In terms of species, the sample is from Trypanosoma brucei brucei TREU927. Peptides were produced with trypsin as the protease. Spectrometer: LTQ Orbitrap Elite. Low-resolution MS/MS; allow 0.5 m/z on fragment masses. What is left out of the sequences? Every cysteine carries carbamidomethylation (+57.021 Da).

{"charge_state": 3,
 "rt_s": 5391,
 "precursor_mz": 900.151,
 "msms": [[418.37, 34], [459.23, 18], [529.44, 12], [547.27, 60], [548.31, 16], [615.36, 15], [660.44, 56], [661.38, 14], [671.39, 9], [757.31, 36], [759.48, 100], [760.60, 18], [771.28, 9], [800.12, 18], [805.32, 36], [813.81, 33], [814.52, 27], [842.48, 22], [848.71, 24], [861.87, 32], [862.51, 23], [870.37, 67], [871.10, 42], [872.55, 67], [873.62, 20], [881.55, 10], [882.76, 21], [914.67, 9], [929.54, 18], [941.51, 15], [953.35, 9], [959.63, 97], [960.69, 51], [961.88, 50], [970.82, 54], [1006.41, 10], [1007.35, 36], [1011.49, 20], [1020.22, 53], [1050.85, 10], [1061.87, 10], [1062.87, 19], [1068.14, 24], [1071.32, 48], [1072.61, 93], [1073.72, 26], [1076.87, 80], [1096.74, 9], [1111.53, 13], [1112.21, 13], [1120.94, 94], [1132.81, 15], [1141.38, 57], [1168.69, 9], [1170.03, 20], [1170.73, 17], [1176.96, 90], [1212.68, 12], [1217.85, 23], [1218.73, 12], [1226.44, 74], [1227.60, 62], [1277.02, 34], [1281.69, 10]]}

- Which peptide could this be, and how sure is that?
  NMNVVQRPCIEDGLLSLVLEAVTK (99%)

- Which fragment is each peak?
  759.48 y7, 959.63 y9, 1120.94 y20(2+), 1072.61 y10, 1176.96 b21(2+), 1076.87 b19(2+), 1226.44 b22(2+), 870.37 b15(2+), 872.55 y8, 547.27 y5, 1141.38 b20(2+), 660.44 y6, 970.82 b17(2+), 1020.22 b18(2+), 960.69 y9 isotope, 1071.32 y19(2+), 757.31 b13(2+), 1007.35 y18(2+), 1277.02 b23(2+), 418.37 y4, 813.81 b14(2+), 1073.72 y10 isotope, 842.48 b7, 1170.03 y21(2+), 873.62 y8 isotope, 760.60 y7 isotope, 459.23 b4, 548.31 y5 isotope, 661.38 y6 isotope, 1212.68 b10, 1168.69 y11-NH3, 671.39 b11(2+)

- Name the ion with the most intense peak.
  m/z 759.48 corresponds to y7, i.e. the last 7 residues (VLEAVTK), charge 1+.

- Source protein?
  Uncharacterized protein (Tb11.47.0024, Q387C7), residues 584 to 607.

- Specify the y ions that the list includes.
  y4, y5, y6, y7, y8, y9, y10, y18, y19, y20 and y21.

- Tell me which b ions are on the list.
  b4, b7, b10, b11, b13, b14, b15, b17, b18, b19, b20, b21, b22 and b23.